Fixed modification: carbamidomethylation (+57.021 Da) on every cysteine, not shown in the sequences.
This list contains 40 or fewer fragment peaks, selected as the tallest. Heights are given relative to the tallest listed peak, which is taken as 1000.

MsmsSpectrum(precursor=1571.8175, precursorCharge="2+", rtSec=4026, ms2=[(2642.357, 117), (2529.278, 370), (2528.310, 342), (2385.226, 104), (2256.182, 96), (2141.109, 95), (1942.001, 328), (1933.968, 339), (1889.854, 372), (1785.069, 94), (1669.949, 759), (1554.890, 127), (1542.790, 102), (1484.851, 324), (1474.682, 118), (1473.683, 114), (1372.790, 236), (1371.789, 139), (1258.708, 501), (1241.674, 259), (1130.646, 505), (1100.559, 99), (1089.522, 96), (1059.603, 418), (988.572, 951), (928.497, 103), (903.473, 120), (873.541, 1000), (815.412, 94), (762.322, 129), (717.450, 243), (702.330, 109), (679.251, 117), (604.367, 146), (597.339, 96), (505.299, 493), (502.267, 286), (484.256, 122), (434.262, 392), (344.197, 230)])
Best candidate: GTPVFIGSGADEDNIGQLIQAAN[+0.9840]GVIVASSLK [secure]
Formula: C137H224N36O48
Mass error: +0.3 ppm
Intensity explained: 71%
Protein: Photosystem I biogenesis protein BtpA (btpA, P72966)
Position in protein: 210-241
Taxon: Synechocystis sp.
Order taken from the database: G1-F5, G7-A10, D11-I15, G16-Q17, G24-V25, S29-K32
Annotated peaks:
y9	873.54
y10	988.57
y17	1669.95
y12	1130.65
y13	1258.71
y5	505.30
y11	1059.60
y4	434.26
y26	2528.31
y15	1484.85
b5	502.27
y13-NH3	1241.67
y7	717.45
int. PVF	344.20
y6	604.37
y14	1371.79
b5-H2O	484.26
b15 M+1	1474.68
b15	1473.68
y22	2256.18
b6-H2O	597.34

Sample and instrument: Sample: Synechocystis sp. PCC 6803 substr. GT-I. Sample conditions: strain: PCC 6803 substrain GT-I; material: cells; medium: BG-11; setting: turbidostat photobioreactor, artificial day-night light regime, 7% CO2. Digestion: trypsin. The measurements used Q Exactive HF as the mass spectrometer and HCD for fragmentation.